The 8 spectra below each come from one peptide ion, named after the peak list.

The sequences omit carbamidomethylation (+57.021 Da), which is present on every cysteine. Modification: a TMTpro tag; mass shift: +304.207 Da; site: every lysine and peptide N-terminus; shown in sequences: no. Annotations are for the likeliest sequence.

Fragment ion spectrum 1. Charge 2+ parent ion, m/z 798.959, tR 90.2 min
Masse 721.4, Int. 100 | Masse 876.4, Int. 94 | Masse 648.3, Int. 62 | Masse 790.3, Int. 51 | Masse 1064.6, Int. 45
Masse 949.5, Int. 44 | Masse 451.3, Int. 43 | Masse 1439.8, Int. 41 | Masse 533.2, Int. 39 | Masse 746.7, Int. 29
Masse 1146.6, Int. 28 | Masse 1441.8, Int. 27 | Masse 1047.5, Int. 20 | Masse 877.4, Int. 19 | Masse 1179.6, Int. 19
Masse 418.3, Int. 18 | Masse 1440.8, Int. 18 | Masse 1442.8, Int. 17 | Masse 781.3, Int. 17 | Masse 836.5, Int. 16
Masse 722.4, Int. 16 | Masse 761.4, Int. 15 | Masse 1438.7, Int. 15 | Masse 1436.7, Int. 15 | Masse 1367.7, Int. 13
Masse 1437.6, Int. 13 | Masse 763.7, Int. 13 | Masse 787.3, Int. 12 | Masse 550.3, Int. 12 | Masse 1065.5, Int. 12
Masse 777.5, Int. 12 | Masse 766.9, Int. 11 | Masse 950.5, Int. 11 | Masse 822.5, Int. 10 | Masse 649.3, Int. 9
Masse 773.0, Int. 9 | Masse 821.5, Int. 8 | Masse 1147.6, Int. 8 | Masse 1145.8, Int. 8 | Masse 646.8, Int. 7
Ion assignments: b1 at 418.3; y1 at 451.3; b2 at 533.2; y2 at 550.3; b3 at 648.3; b3 isotope at 649.3; y4 at 721.4; y4 isotope at 722.4; b4 at 761.4; parent-H2O++ at 790.3; y5 at 836.5; b5 at 876.4; b5 isotope at 877.4; y6 at 949.5; y6 isotope at 950.5; b7 at 1047.5; y7 at 1064.6; y7 isotope at 1065.5; b8 at 1146.6; b8 isotope at 1147.6; y8 at 1179.6
Top hit: IDDIDGNVK - 99%
Elemental formula: C57[13C]14H119N13[15N]4O23
Protein: Fanconi anemia group J protein (BRIP1, Q9BX63)

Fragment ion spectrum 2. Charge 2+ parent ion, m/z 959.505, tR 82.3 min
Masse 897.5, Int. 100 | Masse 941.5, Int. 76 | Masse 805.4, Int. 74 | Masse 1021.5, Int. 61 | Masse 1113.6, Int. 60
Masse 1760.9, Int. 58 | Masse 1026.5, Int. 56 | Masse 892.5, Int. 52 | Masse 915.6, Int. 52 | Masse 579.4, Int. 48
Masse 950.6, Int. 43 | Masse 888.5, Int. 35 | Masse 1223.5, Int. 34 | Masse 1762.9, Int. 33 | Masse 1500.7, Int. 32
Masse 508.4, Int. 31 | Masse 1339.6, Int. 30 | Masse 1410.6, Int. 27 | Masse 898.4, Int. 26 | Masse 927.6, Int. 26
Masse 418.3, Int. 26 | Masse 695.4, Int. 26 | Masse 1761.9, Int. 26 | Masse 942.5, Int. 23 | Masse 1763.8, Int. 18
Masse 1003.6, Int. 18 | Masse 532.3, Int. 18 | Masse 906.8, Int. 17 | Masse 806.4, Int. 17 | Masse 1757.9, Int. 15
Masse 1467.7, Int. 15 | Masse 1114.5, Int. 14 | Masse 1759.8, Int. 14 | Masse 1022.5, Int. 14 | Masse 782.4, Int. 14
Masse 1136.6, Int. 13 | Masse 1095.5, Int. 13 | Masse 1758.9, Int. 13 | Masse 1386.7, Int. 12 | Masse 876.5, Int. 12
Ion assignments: b1 at 418.3; y2 at 508.4; b2 at 532.3; y3 at 579.4; b3 at 695.4; b4 at 782.4; y5 at 805.4; y5 isotope at 806.4; y6 at 892.5; b5 at 897.5; b5 isotope at 898.4; parent-H2O++ at 950.6; y7-H2O at 1003.6; y7 at 1021.5; y7 isotope at 1022.5; b6 at 1026.5; b7-H2O at 1095.5; b7 at 1113.6; b7 isotope at 1114.5; y8 at 1136.6; y9 at 1223.5; b9 at 1339.6; y10 at 1386.7; b10 at 1410.6; b11 at 1467.7; y11 at 1500.7
Top hit: LNYSDESPEAGK - 99%
Elemental formula: C71[13C]14H134N16[15N]4O29
Protein: Sentrin-specific protease 6 (SENP6, Q9GZR1)

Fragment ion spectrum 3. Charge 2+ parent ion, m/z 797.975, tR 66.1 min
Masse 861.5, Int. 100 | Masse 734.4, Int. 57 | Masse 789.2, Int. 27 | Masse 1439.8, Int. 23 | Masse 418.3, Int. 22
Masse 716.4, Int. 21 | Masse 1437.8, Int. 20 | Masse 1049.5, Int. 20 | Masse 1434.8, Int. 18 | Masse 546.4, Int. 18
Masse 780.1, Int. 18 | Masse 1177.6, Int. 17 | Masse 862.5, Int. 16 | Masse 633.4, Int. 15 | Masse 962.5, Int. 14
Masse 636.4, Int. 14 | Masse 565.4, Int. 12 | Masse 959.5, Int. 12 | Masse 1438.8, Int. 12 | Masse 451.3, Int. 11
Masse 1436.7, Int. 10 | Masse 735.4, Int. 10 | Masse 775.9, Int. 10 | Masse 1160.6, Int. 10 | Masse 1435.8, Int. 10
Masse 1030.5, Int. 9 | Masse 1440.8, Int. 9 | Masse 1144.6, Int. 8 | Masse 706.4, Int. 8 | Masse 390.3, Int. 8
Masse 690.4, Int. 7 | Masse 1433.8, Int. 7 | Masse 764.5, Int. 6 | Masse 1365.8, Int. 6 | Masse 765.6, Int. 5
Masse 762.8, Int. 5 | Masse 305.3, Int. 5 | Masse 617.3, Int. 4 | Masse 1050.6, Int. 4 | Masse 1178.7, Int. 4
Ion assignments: a1 at 390.3; b1 at 418.3; y1 at 451.3; b2 at 546.4; y2 at 565.4; b3 at 633.4; y3 at 636.4; y4-NH3 at 690.4; a4 at 706.4; b4-H2O at 716.4; b4 at 734.4; b4 isotope at 735.4; y5 at 764.5; parent-H2O++ at 789.2; y6 at 861.5; y6 isotope at 862.5; b7 at 959.5; y7 at 962.5; b8 at 1030.5; y8 at 1049.5; y8 isotope at 1050.6; b9 at 1144.6; y9-NH3 at 1160.6; y9 at 1177.6; y9 isotope at 1178.7
Top hit: LQSTPGAANK - 99%
Elemental formula: C57[13C]14H121N15[15N]4O21
Protein: mRNA-decapping enzyme 1B (DCP1B, Q8IZD4)

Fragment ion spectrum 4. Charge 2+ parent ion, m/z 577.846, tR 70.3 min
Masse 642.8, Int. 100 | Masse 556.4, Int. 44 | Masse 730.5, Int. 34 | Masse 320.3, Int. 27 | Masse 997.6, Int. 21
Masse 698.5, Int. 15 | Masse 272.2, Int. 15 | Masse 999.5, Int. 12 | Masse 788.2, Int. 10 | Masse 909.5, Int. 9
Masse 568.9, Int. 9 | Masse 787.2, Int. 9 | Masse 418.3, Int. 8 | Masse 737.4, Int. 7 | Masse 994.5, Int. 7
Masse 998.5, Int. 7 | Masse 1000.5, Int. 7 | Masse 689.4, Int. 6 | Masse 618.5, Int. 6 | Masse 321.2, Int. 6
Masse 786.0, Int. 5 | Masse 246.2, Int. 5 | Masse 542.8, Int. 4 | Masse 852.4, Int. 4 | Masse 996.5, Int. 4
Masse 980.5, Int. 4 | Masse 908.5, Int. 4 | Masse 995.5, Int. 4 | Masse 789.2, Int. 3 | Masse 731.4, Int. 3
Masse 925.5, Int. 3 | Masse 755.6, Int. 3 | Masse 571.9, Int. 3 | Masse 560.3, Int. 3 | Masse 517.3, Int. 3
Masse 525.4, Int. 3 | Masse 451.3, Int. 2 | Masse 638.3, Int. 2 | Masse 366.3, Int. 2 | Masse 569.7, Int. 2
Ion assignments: b1 at 418.3; b2 at 517.3; parent-H2O++ at 568.9; b3 at 618.5; y5 at 638.3; b4 at 689.4; y6 at 737.4; b5 at 852.4; b6 at 980.5
Top hit: LVTAYQR - 90%
Elemental formula: C46[13C]7H88N12[15N]2O14
Protein: Chromodomain-helicase-DNA-binding protein 8 (CHD8, Q9HCK8)

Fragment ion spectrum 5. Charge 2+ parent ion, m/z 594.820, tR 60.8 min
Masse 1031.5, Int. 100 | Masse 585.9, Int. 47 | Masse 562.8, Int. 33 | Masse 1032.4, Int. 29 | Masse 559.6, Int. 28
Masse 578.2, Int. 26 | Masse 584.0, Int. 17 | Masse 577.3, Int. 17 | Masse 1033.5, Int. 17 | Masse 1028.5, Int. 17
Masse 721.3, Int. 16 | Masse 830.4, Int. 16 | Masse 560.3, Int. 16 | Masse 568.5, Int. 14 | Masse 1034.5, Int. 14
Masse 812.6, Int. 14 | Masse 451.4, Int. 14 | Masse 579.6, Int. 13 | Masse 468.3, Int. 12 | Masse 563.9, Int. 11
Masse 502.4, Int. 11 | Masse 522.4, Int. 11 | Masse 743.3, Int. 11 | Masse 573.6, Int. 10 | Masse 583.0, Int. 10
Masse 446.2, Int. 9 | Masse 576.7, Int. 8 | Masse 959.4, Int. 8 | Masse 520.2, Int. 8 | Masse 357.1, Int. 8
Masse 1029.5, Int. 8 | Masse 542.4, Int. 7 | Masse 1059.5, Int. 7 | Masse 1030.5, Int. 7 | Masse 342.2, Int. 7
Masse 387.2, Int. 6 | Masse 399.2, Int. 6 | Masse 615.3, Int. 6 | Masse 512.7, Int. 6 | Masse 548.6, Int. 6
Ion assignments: y3-NH3 at 342.2; y4 at 446.2; b1 at 468.3; parent-H2O++ at 585.9; b2 at 615.3; y6 at 721.3; b3 at 743.3; b4 at 830.4
Top hit: YFQSPSR - 90%
Elemental formula: C48[13C]7H82N12[15N]2O15
Protein: Serine/arginine-rich splicing factor 7 (SRSF7, Q16629)

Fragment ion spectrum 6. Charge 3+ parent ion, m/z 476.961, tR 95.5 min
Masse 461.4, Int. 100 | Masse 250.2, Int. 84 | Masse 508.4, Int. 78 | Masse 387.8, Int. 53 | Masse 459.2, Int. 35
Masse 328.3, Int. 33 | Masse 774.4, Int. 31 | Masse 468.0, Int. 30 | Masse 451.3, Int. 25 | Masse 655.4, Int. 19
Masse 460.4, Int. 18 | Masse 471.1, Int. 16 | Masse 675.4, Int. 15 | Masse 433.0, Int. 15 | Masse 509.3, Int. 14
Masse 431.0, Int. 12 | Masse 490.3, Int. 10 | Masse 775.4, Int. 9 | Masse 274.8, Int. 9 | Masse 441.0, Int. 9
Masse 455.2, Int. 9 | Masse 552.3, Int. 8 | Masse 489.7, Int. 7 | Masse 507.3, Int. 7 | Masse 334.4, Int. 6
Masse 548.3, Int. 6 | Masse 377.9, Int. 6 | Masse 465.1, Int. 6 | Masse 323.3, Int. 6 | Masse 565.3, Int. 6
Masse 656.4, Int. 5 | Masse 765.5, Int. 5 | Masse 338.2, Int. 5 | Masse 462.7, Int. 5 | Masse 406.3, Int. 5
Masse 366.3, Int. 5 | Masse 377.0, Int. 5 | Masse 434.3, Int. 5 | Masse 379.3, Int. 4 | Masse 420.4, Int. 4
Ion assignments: y3++ at 328.3; b4++ at 338.2; y4++ at 377.9; b5++ at 387.8; y1-NH3 at 434.3; y1 at 451.3; b6++ at 461.4; parent-H2O+++ at 471.1; y2-H2O or b7++ at 490.3; y2 at 508.4; y2 isotope at 509.3; y3 at 655.4; y3 isotope at 656.4; b4 at 675.4; b5 at 774.4; b5 isotope at 775.4
Top hit: AAVEVFGK - 99%
Elemental formula: C54[13C]14H111N11[15N]4O17
Protein: HAUS augmin-like complex subunit 7 (HAUS7, Q99871)

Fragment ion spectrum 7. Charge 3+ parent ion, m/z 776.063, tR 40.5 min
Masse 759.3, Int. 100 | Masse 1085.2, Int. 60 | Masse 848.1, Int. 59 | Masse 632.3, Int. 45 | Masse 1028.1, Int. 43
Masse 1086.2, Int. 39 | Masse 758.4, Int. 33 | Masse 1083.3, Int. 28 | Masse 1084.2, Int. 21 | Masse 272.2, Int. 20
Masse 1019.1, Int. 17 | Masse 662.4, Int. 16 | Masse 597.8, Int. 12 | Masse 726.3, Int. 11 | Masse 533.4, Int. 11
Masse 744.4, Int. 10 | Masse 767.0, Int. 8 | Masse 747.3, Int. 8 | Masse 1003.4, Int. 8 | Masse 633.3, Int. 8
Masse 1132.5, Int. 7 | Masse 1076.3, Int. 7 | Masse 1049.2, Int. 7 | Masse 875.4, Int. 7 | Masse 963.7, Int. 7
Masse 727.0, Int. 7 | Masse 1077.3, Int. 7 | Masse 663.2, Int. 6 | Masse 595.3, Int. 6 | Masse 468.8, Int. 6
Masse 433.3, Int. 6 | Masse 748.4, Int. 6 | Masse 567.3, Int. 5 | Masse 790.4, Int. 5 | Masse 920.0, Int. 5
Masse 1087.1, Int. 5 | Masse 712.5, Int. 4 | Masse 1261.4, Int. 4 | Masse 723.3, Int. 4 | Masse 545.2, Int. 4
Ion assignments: y2 at 272.2; b3++ at 433.3; b4++ at 468.8; b5++ at 533.4; y5 at 545.2; b6++ at 597.8; y6 at 632.3; y6 isotope at 633.3; b7++ at 662.4; b8++ at 726.3; y7 at 747.3; y14++ at 767.0; b9++ at 790.4; b10++ at 848.1; y8 at 875.4; b12++ at 920.0; b13++ at 963.7; y9 at 1003.4; b14-H2O++ at 1019.1; b14++ at 1028.1; y10 at 1132.5; y11 at 1261.4
Top hit: KGAAEEEQQDSGSEPR - 99%
Elemental formula: C83[13C]14H158N24[15N]4O37
Protein: Probable ATP-dependent RNA helicase DDX41 (DDX41, Q9UJV9)

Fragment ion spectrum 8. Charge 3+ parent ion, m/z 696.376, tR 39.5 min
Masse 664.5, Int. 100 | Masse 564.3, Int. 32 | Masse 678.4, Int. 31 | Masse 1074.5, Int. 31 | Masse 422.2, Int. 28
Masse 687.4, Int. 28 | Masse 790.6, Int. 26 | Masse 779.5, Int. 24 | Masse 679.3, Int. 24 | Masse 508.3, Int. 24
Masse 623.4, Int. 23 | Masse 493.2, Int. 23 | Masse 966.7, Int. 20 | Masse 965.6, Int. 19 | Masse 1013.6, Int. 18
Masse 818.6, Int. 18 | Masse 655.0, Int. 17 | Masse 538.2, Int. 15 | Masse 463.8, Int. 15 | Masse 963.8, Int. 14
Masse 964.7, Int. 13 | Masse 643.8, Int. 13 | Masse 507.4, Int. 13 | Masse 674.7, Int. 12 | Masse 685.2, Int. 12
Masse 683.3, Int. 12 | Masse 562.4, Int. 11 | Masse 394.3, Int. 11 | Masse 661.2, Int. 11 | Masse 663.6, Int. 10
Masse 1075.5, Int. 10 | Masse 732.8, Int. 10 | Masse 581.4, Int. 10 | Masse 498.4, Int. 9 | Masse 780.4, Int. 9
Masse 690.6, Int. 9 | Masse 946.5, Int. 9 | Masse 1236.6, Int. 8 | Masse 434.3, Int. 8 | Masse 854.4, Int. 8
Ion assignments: b1 at 434.3; y7-H2O++ at 498.4; y7++ at 507.4; y2 at 508.3; b2 or y8-H2O++ at 562.4; y3 at 623.4; b8++ at 655.0; b9++ at 683.3; b10++ at 732.8; y5 at 779.5; y5 isotope at 780.4; b11++ at 790.6; b5 at 946.5; y7 at 1013.6; b6 at 1074.5; b6 isotope at 1075.5
Top hit: EQQQQQPHGVDGK - 99%
Elemental formula: C76[13C]14H145N23[15N]4O29
Protein: Transcription factor SOX-6 (SOX6, P35712)

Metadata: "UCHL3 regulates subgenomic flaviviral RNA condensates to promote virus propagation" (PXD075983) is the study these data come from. The sample originates from Homo sapiens. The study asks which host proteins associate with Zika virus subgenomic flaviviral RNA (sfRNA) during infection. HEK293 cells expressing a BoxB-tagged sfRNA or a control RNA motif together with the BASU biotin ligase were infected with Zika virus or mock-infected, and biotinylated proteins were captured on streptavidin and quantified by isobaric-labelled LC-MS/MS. Sample details: strain: HEK293; material: streptavidin pulldown of cell lysate; extract: biotinylated proteins (BASU proximity labelling, streptavidin enrichment); mixed conditions: ZIKV sfRNA-BoxB or control RNA motif, Zika virus or mock infection. The sample was digested using trypsin. Instrument used: Q Exactive HF. Fragmentation used: CID. Fragments were measured at unit resolution, so match them within 0.5 m/z.